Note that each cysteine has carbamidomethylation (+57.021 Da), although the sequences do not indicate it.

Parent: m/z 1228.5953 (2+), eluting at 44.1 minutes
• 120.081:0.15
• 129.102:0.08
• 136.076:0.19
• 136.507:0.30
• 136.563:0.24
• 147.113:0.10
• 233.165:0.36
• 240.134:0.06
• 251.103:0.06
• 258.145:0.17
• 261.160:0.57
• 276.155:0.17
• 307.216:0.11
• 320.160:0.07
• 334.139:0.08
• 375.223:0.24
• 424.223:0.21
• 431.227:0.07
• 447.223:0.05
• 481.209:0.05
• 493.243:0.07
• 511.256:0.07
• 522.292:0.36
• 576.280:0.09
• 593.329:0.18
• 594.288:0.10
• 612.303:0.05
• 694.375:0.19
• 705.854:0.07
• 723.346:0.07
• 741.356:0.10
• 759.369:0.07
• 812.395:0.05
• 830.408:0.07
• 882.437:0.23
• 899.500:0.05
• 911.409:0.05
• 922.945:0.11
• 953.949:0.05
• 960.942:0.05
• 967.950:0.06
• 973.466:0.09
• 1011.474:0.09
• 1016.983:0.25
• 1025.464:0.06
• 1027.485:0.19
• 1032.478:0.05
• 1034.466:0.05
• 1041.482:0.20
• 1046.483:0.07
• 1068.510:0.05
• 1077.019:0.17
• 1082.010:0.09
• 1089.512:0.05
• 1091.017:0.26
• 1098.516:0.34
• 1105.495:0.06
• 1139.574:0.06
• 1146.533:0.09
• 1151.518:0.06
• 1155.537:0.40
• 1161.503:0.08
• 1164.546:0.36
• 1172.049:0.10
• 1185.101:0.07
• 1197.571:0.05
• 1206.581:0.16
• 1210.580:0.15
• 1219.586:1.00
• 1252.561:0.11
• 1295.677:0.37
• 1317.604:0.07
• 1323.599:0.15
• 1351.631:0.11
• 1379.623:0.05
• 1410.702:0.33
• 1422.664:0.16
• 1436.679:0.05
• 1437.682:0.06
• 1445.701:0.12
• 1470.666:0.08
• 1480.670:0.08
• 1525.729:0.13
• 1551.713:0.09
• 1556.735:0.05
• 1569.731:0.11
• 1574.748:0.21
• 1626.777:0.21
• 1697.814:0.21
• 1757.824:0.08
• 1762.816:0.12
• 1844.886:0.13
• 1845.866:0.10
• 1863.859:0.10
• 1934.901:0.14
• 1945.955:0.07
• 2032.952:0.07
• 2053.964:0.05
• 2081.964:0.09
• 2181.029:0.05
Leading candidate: LFYSTFATDDRKEGMTAFVEK
Certainty: very high, 99%
Elemental formula: C111H166N26O35S; Precursor error: +1.3 ppm; Bonds covered: 19 of 20; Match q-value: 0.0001; Source protein: Enoyl-CoA hydratase, mitochondrial (ECHS1, P30084); Protein positions: 262-282; Protein's organism: Homo sapiens; Measured neutral mass: 2455.176 Da
Fragment annotation:
| m/z | ion |
|---|---|
| 120.081 | F immonium |
| 129.102 | y1-H2O |
| 136.076 | Y immonium |
| 147.113 | y1 |
| 233.165 | a2 |
| 251.103 | YS internal |
| 258.145 | y2-H2O |
| 261.160 | b2 |
| 276.155 | y2 |
| 320.160 | TFA internal |
| 375.223 | y3 |
| 424.223 | b3 |
| 447.223 | AFVE internal |
| 493.243 | b4-H2O |
| 511.256 | b4 |
| 522.292 | y4 |
| 593.329 | y5 |
| 594.288 | b5-H2O |
| 612.303 | b5 |
| 694.375 | y6 |
| 705.854 | y12(2+) |
| 741.356 | b6-H2O |
| 759.369 | b6 |
| 812.395 | b7-H2O |
| 830.408 | b7 |
| 882.437 | y8 |
| 922.945 | y16(2+) |
| 967.950 | b17(2+) |
| 973.466 | y17(2+) |
| 1011.474 | y9 |
| 1016.983 | y18(2+) |
| 1032.478 | b18-H2O(2+) |
| 1041.482 | b18(2+) |
| 1046.483 | b9 |
| 1082.010 | b19-H2O(2+) |
| 1089.512 | y19-H2O(2+) |
| 1091.017 | b19(2+) |
| 1098.516 | y19(2+) |
| 1139.574 | y10 |
| 1146.533 | b20-H2O(2+) |
| 1155.537 | b20(2+) |
| 1161.503 | b10 |
| 1172.049 | y20(2+) |
| 1219.586 | precursor-H2O(2+) |
| 1295.677 | y11 |
| 1317.604 | b11 |
| 1410.702 | y12 |
| 1445.701 | b12 |
| 1525.729 | y13 |
| 1556.735 | b13-H2O |
| 1574.748 | b13 |
| 1626.777 | y14 |
| 1697.814 | y15 |
| 1762.816 | b15 |
| 1844.886 | y16 |
| 1863.859 | b16 |
| 1934.901 | b17 |
| 2032.952 | y18 |
| 2053.964 | a18 |
| 2081.964 | b18 |
| 2181.029 | b19 |

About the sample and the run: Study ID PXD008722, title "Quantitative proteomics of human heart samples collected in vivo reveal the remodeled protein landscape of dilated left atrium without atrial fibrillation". The origin of the sample is Homo sapiens. Protease used: trypsin. The measurements used Q Exactive as the mass spectrometer and HCD for fragmentation.